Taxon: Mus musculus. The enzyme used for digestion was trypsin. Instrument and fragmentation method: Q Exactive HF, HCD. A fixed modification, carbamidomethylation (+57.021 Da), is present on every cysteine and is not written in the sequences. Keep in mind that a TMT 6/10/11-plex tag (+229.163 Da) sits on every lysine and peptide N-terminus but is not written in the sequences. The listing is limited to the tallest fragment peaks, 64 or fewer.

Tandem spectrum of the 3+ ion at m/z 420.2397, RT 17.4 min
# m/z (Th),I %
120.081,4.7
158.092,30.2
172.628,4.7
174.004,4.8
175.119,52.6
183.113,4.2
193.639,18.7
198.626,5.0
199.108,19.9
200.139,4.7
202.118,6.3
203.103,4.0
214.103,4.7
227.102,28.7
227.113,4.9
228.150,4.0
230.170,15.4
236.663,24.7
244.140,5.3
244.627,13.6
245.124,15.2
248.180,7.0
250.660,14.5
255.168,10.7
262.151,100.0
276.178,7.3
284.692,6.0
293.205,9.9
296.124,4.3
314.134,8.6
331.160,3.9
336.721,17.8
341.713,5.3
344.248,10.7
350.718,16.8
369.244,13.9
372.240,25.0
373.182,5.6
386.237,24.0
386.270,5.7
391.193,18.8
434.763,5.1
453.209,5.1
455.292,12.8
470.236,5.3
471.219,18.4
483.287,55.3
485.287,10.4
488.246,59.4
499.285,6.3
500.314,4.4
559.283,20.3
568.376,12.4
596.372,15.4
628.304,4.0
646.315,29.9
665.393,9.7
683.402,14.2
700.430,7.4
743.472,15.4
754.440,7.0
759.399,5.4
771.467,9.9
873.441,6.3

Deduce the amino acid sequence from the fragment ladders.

The precursor ion (m/z 420.2397, charge 3+) has a neutral mass of 1257.697 Da.

y ladder, starting at 19.018 for water plus a proton, read from the C-terminus:
y1 175.119: +156.101 = R
y2 262.151: +87.032 = S
y3 391.193: +129.042 = E
y4 488.246: +97.053 = P
y5 559.283: +71.037 = A
y6 646.315: +87.032 = S
y7 759.399: +113.084 = L/I
y8 873.441: +114.042 = N
Spacing between the final y ion and MH+: 385.26 = R with the terminal +229.16

Starting from a proton (1.007), the b series reads from the N-terminus:
b1 386.270: +385.263 = R with the terminal +229.16
b2 500.314: +114.044 = N
b4 700.430: +200.116 = perhaps L/I + S, or T + V (order unknown)
b5 771.467: +71.037 = A

The peptide assignment is RNISAPESR, for which the calculated mass is 1257.699 Da. The ladders do not distinguish L from I.

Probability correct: 99%
Ions assigned:
ion	m/z
y1-NH3	158.092
y1	175.119
b1²⁺	193.639
int(PE-CO)	199.108
int(PE)	227.102
tag ion	230.170
y2-H2O	244.140
y4²⁺	244.627
y2-NH3	245.124
b2²⁺	250.660
y2	262.151
int(PES-H2O)	296.124
int(PES)	314.134
b4-H2O²⁺	341.713
b4²⁺	350.718
y3-H2O	373.182
b5²⁺	386.237
b1	386.270
y3	391.193
b6²⁺	434.763
y4-H2O	470.236
y4-NH3	471.219
b2-NH3	483.287
y4	488.246
b7²⁺	499.285
b2	500.314
y5	559.283
b3-NH3	596.372
y6-H2O	628.304
y6	646.315
b4-NH3	683.402
b4	700.430
a5	743.472
b5-NH3	754.440
y7	759.399
b5	771.467
y8	873.441